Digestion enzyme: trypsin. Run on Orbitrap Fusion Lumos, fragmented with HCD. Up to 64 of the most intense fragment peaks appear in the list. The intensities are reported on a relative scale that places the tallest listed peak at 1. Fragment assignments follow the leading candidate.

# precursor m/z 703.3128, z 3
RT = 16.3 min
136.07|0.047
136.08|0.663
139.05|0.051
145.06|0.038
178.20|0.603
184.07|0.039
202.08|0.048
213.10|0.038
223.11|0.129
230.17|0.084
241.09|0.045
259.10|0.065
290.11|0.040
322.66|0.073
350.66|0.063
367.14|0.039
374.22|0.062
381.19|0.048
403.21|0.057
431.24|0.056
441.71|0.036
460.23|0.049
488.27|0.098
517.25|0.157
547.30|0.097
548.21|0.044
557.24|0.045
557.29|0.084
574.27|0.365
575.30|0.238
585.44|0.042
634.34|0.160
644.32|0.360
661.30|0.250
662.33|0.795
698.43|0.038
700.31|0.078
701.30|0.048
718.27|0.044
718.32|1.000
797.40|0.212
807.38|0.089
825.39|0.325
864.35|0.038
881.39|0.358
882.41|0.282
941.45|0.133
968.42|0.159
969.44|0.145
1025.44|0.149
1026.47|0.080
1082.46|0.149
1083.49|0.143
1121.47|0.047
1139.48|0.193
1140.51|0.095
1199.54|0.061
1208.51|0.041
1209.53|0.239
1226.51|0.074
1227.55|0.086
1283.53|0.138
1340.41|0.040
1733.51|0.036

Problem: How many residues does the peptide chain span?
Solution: A total of 24 residues.

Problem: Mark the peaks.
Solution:
ion	m/z
imm Y	136.08
SG internal	145.06
SGG-H2O internal	184.07
SGG internal	202.08
cleaved tag	230.17
GSGG internal	259.10
y10-H2O++	350.66
b2+	374.22
y5+	403.21
b3+	431.24
y6+	460.23
b4+	488.27
y7+	517.25
a5+	547.30
y8-NH3+	557.24
b5-H2O+	557.29
y8+	574.27
b5+	575.30
a6+	634.34
b6-H2O+	644.32
y9+	661.30
b6+	662.33
y10-H2O+	700.31
y10-NH3+	701.30
y10+	718.32
a7+	797.40
b7-H2O+	807.38
b7+	825.39
y11-NH3+	864.35
y11+	881.39
b8+	882.41
a9+	941.45
y12+	968.42
b9+	969.44
y13+	1025.44
b10+	1026.47
y14+	1082.46
b11+	1083.49
y15-H2O+	1121.47
y15+	1139.48
b12+	1140.51
a13+	1199.54
y16-H2O+	1208.51
b13-H2O+	1209.53
y16+	1226.51
b13+	1227.55
y17+	1283.53

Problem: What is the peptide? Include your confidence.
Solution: (+229.16)-GSGGSSYGSGGGSYGSGGGGGGGR
Assignment confidence: firm, 99%